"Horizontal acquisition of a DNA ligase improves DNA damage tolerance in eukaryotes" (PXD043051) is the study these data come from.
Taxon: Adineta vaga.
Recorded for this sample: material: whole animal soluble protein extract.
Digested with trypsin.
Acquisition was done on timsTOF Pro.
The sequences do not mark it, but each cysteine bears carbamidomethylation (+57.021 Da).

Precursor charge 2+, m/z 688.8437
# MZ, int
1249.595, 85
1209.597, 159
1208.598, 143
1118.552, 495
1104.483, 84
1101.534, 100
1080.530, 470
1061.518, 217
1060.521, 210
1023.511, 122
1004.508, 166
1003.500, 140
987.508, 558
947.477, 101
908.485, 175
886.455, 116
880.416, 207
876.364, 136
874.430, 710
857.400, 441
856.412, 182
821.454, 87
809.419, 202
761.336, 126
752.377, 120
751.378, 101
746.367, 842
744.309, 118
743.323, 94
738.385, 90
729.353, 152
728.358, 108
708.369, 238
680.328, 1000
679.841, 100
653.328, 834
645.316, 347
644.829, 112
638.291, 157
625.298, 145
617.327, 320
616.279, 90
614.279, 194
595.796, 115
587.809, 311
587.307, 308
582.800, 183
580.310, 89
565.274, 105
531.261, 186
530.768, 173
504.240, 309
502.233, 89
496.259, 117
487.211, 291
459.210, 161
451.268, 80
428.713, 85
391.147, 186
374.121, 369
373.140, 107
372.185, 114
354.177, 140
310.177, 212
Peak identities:
ion	m/z
y3 +LYR	451.268
y4 +E	580.310
y5 +Q	708.369
y6 +L	821.454
y7 +S	908.485
y8 +D	1023.511
y9 +G	1080.530
y10 +Q	1208.598
y11++ +P	653.328
b4	354.177
y10-H2O++	595.796
precursor-H2O++	679.841
precursor-NH3++	680.328
y10 13C	1209.597
First choice: APQGDSLQELYR
Reliability: almost certain
Share of listed intensity explained: 26% | Cleavages seen: 9 of 11 | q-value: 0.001 | Precursor neutral mass: 1375.673 Da